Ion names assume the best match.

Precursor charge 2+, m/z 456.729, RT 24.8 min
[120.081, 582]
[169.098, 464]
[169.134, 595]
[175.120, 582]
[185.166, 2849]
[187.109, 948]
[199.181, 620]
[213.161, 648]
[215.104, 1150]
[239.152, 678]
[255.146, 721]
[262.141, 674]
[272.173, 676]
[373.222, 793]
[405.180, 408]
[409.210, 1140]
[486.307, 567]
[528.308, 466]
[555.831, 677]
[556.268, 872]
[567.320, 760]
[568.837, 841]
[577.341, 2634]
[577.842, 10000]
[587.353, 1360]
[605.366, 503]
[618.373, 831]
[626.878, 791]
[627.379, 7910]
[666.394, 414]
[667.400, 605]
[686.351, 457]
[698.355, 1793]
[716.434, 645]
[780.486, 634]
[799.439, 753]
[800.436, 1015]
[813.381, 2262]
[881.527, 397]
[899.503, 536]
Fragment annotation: immonium F 120.08, a2 187.11, b2 215.10, y2 262.14, y3 409.21, y6 698.36, y7 813.38
Interpretation: VDAAFFDK
Assignment confidence: almost certain, 99%
PTMs: none
Molecular formula: C43H61N9O13
Matched intensity: 17%
Bonds covered: 4 of 7
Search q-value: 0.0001
Protein's organism: Nitratidesulfovibrio vulgaris
Neutral mass: 911.443 Da
Order taken from the database: A3-F5, D7-K8
Likely also present: IVVRVPDTLTPR [z=3] - y1 175.12, b2 213.16, y2 272.17, y3 373.22, y4 486.31, y5 587.35, y7 799.44

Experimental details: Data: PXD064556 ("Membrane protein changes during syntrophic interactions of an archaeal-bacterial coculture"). The study's record names Nitratidesulfovibrio vulgaris str. Hildenborough and Methanococcus maripaludis S2. Experimental condition: material: whole cells; medium: CCMA medium, anaerobic, 37 °C; time: stationary phase. The digest was prepared with trypsin. Data were collected with HCD fragmentation on Orbitrap Exploris 480.